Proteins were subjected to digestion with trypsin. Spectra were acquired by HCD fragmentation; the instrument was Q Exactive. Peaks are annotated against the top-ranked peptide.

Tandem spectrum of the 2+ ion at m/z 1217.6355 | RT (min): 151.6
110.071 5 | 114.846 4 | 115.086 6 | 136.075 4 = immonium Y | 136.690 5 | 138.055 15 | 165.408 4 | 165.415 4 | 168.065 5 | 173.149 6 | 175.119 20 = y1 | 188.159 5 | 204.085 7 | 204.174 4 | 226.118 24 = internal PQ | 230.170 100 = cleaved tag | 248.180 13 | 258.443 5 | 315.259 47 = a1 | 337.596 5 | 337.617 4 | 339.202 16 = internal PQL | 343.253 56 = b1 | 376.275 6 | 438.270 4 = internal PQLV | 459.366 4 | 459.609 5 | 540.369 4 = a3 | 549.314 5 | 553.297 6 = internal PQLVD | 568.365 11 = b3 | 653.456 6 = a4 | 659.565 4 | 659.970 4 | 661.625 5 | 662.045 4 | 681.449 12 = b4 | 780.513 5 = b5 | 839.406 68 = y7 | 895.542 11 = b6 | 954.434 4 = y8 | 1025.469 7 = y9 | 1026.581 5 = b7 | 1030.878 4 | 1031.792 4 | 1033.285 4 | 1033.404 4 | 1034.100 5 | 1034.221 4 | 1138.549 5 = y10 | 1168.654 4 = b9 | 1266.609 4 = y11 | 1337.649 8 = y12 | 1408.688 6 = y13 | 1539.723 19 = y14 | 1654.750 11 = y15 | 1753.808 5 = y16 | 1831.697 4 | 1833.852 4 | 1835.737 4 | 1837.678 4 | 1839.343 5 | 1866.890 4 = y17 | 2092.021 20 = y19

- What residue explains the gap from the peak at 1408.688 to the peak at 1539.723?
  Delta = 131.035; match: methionine (M) (residue mass 131.040).

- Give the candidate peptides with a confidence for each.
  [TMT6plex]-LPQLVDMAAQIADGMAYIER (99%)

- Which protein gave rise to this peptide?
  Tyrosine-protein kinase Yes (Yes1, Q04736), residues 368 to 387.